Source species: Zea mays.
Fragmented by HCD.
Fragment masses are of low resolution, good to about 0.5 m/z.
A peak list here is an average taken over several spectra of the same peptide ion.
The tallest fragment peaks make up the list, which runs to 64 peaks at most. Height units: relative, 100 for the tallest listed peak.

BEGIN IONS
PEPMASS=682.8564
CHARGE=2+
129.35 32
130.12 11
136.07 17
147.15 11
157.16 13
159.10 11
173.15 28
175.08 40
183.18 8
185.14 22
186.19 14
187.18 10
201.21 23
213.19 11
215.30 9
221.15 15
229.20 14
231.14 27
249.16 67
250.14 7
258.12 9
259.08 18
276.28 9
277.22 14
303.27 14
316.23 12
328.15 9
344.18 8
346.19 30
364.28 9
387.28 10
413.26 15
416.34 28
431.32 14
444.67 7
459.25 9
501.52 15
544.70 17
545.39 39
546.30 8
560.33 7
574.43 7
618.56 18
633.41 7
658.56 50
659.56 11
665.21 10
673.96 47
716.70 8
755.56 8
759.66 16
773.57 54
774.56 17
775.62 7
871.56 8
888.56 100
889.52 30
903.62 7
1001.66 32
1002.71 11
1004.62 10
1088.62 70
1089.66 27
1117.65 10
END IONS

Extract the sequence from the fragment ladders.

The uncharged mass of the precursor at m/z 682.8564 (2+) is 1363.698 Da.

y ladder, starting at 19.018 for water plus a proton, read from the C-terminus:
y1 175.08: +156.06 = R
y2 303.27: +128.19 = K/Q
y3 416.34: +113.07 = L/I
y4 545.39: +129.05 = E
y5 658.56: +113.17 = L/I
y6 773.57: +115.01 = D
y7 888.56: +114.99 = D
y8 1001.66: +113.10 = L/I
y9 1088.62: +86.96 = S
Subtract the last y ion from the whole peptide (MH+): 276.09 = a gap that could be E + F, or E + M(+15.99), or L/I + Y

We read the b series from the N-terminus, starting from a proton (1.007):
b2 277.22: +276.21 = a gap that could be E + F, or E + M(+15.99), or L/I + Y
b3 364.28: +87.06 = S

So far the sequence reads [gap 276.21]SLDDLEL(K/Q)R, with masses in place of the unread parts. L stands for leucine or isoleucine, which have the same mass.

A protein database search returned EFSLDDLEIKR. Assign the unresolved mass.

The gap of 276.21 is EF, calculated 276.111.
Calculated mass 1363.698 Da; observed 1363.698 Da.

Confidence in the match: 0.99
Assignments: 175.08 y1 | 303.27 y2 | 416.34 y3 | 545.39 y4 | 658.56 y5 | 773.57 y6 | 387.28 y6++ | 888.56 y7 | 444.67 y7++ | 1001.66 y8 | 501.52 y8++ | 1088.62 y9 | 618.56 y10++ | 277.22 b2 | 364.28 b3 | 157.16 y1-H2O | 755.56 y6-H2O | 871.56 y7-NH3 | 259.08 b2-H2O | 346.19 b3-H2O | 459.25 b4-H2O | 574.43 b5-H2O | 249.16 a2 | 673.96 p-H2O++ | 546.30 y4 13C | 659.56 y5 13C | 774.56 y6 13C | 889.52 y7 13C | 1002.71 y8 13C | 1089.66 y9 13C